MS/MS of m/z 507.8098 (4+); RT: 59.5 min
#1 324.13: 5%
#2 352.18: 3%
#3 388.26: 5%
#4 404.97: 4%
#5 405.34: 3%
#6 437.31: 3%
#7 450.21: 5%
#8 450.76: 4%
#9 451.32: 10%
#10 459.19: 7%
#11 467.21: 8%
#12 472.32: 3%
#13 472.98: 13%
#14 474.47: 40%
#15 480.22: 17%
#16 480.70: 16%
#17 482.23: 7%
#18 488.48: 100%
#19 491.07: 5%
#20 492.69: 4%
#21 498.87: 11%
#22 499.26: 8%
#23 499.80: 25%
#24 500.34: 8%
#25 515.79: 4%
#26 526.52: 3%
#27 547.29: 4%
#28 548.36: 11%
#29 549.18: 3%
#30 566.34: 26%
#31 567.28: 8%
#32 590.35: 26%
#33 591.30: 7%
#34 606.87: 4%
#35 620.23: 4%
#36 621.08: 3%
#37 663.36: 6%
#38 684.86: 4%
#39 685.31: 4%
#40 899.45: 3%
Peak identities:
y7-H2O+++ 474.47
y2 566.34
b3 590.35
y3++ 499.80
y7+++ 480.70
y2-H2O 548.36
y1 451.32
y2 isotope 567.28
b3 isotope 591.30
b7++ 515.79
y5++ 606.87
b6-H2O 899.45
y2-H2O isotope 549.18
Sequence: [TMTpro]-GEVPETLK[TMTpro]DK[TMTpro] (0.99)
Mods: a TMTpro tag on the N-terminus, a TMTpro tag on K8 and a TMTpro tag on K10
Bond coverage: 5 of 9
Neutral mass: 2027.210 Da

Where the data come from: The sample originates from Streptomyces formicae. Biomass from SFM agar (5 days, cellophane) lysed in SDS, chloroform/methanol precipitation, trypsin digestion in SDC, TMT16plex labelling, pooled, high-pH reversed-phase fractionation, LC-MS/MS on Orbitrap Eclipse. Sample details: material: whole-cell biomass; medium: SFM agar; time: 5 days growth. Protein cleavage by trypsin. How were the spectra acquired? On Orbitrap Eclipse, using CID. Fragment tolerance: 0.5 m/z.